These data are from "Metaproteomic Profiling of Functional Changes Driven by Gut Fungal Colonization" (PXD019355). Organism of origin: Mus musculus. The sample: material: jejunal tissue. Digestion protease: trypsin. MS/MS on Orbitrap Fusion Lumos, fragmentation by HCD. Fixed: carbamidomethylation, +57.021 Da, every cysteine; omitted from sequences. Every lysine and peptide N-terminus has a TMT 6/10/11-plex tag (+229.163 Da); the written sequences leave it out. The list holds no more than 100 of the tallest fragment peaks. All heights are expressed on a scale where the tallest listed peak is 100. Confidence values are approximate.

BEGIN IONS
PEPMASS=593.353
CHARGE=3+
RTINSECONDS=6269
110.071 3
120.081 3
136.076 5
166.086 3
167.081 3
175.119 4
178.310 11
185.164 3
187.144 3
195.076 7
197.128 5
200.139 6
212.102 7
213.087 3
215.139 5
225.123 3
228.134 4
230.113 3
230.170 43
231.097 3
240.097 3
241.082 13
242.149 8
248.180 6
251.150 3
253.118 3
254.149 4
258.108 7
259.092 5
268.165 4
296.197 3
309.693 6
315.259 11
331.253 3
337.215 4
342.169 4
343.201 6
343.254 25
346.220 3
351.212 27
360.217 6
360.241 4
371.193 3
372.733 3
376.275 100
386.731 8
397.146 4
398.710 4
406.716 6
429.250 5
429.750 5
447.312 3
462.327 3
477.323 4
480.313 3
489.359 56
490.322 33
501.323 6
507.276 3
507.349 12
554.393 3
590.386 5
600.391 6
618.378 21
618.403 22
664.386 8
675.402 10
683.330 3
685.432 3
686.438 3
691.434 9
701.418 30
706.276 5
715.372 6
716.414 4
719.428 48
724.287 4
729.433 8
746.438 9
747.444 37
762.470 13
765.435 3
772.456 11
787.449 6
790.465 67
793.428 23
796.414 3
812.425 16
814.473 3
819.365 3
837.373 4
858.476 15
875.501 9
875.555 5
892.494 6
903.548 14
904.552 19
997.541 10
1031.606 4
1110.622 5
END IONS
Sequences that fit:
#1 LFQTALQEEIK, probability 99%
Elemental formula: C76[13C]8H138N16[15N]2O23; Intensity explained: 64%; Bonds covered: 10 of 10; Protein: Ras GTPase-activating-like protein IQGAP1 (Iqgap1, Q9JKF1); Measured neutral mass: 1777.037 Da; Order not fixed by the main ion series: none
Assignments:
mz,ion
120.081,Imm-F
212.102,int. QT-H2O
230.113,int. QT
230.170,intact tag
231.097,int. EE-CO
240.097,int. QE-H2O
241.082,int. EE-H2O
242.149,int. LQ
258.108,int. QE
259.092,int. EE
315.259,a1
343.254,b1
371.193,int. LQE
376.275,y1
429.250,y5-H2O++
429.750,y5-H2O++ 13C
462.327,a2
489.359,y2
490.322,b2
590.386,a3
600.391,y3-H2O
618.378,b3
618.403,y3
691.434,a4
701.418,b4-H2O
719.428,b4
729.433,y4-H2O
747.444,y4
762.470,a5
772.456,b5-H2O
790.465,b5
858.476,y5-NH3
875.501,y5
875.555,a6
903.548,b6
1031.606,b7